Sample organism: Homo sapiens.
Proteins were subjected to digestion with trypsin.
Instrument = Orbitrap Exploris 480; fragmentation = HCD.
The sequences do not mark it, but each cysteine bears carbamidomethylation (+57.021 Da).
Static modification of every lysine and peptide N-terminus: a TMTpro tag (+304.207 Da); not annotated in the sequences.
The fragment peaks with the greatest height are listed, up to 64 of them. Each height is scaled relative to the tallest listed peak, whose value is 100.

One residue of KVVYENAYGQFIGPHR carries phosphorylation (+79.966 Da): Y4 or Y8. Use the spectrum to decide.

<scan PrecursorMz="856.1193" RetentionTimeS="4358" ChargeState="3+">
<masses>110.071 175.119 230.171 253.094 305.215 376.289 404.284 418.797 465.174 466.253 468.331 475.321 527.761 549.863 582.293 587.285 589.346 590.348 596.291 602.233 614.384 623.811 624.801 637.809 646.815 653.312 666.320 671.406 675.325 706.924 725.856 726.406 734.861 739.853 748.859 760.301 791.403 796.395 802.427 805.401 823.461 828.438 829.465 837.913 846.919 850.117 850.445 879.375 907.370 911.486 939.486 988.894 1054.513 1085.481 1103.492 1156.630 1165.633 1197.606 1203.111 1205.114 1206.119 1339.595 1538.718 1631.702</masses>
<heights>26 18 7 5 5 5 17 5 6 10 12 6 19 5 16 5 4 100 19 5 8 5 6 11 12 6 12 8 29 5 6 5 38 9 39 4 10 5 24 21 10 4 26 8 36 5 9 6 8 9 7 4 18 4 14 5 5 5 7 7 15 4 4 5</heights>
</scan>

The assignment to Y8 agrees with b5^2 at 614.384, b6^2 at 671.406 and b7^2 at 706.924, while the assignment to Y4 does not. The modified site is Y8, giving KVVYENAY[Phospho]GQFIGPHR.

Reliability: confident
What each peak is:
110.07  imm H
175.12  y1
305.22  intact tag
418.80  b2^2
466.25  y4
468.33  b3^2
549.86  b4^2
614.38  b5^2
671.41  b6^2
706.92  b7^2
726.41  y6
823.46  prec-98^3
828.44  b8^2
850.12  prec-18^3
850.45  prec-17^3
911.49  y8
1339.60  y11
1631.70  y13